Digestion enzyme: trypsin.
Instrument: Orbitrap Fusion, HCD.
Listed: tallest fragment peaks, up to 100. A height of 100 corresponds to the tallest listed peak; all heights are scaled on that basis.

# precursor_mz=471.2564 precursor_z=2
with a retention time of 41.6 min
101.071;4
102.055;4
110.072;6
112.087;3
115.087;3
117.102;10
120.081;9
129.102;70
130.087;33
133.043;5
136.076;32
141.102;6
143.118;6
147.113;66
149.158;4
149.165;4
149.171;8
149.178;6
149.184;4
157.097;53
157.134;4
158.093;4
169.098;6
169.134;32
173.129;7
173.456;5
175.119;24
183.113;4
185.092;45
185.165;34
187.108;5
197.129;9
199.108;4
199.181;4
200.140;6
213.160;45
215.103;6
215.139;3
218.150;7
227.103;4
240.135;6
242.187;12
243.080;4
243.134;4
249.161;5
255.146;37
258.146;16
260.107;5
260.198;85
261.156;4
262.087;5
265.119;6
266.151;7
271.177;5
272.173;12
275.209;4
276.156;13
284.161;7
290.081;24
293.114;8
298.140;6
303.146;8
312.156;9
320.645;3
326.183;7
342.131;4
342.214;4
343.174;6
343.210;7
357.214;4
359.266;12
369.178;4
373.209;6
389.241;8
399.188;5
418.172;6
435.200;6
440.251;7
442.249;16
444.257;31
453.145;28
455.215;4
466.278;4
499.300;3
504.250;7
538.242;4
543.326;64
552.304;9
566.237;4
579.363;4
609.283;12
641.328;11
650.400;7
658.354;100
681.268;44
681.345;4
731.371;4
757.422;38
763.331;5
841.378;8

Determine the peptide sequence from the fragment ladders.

Precursor neutral mass is 940.498 Da (m/z 471.2564, charge state 2+).

y ions: C-terminus first, starting mass water plus a proton (19.018):
y1 175.119: +156.101 = R
y2 272.173: +97.054 = P
y3 343.210: +71.037 = A
y4 444.257: +101.047 = T
y5 543.326: +99.069 = V
y6 658.354: +115.028 = a mass that would fit D
y7 757.422: +99.068 = V
MH+ - last y ion: 184.08 = possibly P + S (order not shown)

Here is the b series, read from the N-terminus and starting from a proton (1.007):
b2 185.092: +184.085 = possibly P + S (order not shown)
b3 284.161: +99.069 = V
b4 399.188: +115.027 = a mass that would fit D

Reading, N- to C-terminus: [184.085 Da]V[115.027 Da]VTAPR (unresolved stretches are given as masses).

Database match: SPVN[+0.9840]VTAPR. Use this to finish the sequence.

Gap 184.085 -> SP (184.085)
Gap 115.027 -> N[+0.9840] (115.027)
Total: 940.498 Da calculated, 940.498 Da from the precursor.

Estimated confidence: near certain, 99%
Assigned peaks: Imm-R-NH3 = 112.09 | a(2) = 157.10 | y(1)-NH3 = 158.09 | y(1) = 175.12 | b(2) = 185.09 | y(2)-NH3 = 255.15 | b(3)-H2O = 266.15 | y(2) = 272.17 | b(3) = 284.16 | int(PVN[+0.9840]) = 312.16 | y(3)-NH3 = 326.18 | y(3) = 343.21 | b(4) = 399.19 | y(4) = 444.26 | y(5) = 543.33 | y(6)-NH3 = 641.33 | y(6) = 658.35 | y(7) = 757.42